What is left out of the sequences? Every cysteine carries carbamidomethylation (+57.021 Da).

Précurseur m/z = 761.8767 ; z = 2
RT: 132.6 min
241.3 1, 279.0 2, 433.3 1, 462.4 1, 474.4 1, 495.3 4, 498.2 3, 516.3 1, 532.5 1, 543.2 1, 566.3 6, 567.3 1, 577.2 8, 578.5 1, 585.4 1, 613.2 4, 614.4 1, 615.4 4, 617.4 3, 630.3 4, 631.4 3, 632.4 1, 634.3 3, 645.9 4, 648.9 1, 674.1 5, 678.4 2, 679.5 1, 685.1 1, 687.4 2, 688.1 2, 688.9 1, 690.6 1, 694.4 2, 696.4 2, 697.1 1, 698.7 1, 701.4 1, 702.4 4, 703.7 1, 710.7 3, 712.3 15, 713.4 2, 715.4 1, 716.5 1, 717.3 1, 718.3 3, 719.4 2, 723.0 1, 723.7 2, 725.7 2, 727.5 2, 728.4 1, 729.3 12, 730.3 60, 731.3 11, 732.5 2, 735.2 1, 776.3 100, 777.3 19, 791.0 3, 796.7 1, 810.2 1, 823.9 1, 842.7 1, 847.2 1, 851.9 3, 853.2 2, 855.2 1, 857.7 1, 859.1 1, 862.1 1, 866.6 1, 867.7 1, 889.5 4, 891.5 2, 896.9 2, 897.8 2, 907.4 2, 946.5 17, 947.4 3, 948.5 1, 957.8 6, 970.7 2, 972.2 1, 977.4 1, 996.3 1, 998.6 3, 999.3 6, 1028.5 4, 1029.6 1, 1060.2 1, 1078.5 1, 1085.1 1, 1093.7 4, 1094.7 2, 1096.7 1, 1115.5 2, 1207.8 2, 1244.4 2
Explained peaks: 495.3 = y4, 566.3 = y5 +A, 776.3 = y7 +PL, 889.5 = y8 +I, 946.5 = y9 +G, 1093.7 = y10 +F, 577.2 = b5, 634.3 = b6 +G, 1028.5 = b10, 1244.4 = b12 +SE, 617.4 = b6-NH3, 729.3 = b7-H2O, 730.3 = b7-NH3, 567.3 = y5 13C, 731.3 = b7-NH3 13C, 777.3 = y7 13C, 947.4 = y9 13C, 1029.6 = b10 13C, 1094.7 = y10 13C
ID: DVTNFGIPLASEM(ox)L (99%)
Molecular formula: C67H107N15O23S
Monoisotopic mass: 1521.7385 Da
Share of listed intensity explained: 61%
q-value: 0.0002
Protein: Phospho-2-dehydro-3-deoxyheptonate aldolase, tyrosine-inhibited (aro4, Q9UT09)
Protein positions: 144-157
Organism: Schizosaccharomyces pombe
Neutral mass: 1521.739 Da

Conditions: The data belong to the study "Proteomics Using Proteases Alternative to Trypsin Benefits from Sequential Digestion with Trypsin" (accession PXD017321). This sample is of Schizosaccharomyces pombe OY26 origin. Sample details: strain: oy26; material: whole cell lysate; extract: in-gel digest with AspN. Digested with Asp-N. Instrument and fragmentation method: LTQ Orbitrap Elite, CID. Low-resolution MS/MS; allow 0.5 m/z on fragment masses.